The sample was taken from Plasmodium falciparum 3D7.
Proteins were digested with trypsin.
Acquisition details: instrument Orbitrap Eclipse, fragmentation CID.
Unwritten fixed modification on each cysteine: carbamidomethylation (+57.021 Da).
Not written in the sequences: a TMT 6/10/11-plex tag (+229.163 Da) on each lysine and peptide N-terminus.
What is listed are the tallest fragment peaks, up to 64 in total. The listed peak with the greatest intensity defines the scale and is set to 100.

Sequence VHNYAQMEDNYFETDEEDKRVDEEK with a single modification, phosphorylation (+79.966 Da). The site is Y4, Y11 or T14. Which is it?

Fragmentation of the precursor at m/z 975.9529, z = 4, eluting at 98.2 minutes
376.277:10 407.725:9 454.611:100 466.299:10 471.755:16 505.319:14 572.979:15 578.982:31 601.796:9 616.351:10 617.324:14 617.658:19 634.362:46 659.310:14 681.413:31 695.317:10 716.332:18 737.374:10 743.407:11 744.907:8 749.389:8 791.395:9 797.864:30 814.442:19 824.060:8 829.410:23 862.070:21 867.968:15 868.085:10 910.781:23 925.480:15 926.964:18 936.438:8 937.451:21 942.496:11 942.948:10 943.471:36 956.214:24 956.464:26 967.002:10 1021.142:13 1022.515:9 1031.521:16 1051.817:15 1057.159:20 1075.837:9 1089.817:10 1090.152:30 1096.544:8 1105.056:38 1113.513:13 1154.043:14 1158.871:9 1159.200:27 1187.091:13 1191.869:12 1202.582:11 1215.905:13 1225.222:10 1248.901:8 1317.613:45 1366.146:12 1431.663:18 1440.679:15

It is on T14, making the peptide VHNYAQMEDNYFET[Phospho]DEEDKRVDEEK. Agreement with b11++ at 797.864 and y14++ at 1154.043 is found for T14 but not for Y11. The site that agrees with b11++ at 797.864, y16+++ at 862.070 and b9 at 1317.613 is T14 and not Y4.

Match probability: 99%
Peak annotations:
376.277 → y1
407.725 → b5++
454.611 → y7+++
466.299 → b2
471.755 → b6++
505.319 → y2
578.982 → y10+++
601.796 → b8++
616.351 → y3-H2O
617.324 → y11+++
617.658 → y11+++ 13C
634.362 → y3
659.310 → b9++
681.413 → y7++
716.332 → b10++
743.407 → b4
749.389 → y4
797.864 → b11++
814.442 → b5
824.060 → y15+++
862.070 → y16+++
867.968 → y10++
925.480 → y11++
942.496 → b6
967.002 → y12-H3PO4++
1031.521 → y13-H3PO4++
1089.817 → b22+++
1090.152 → b22+++ 13C
1105.056 → y14-H3PO4++
1154.043 → y14++
1202.582 → b8
1317.613 → b9
1431.663 → b10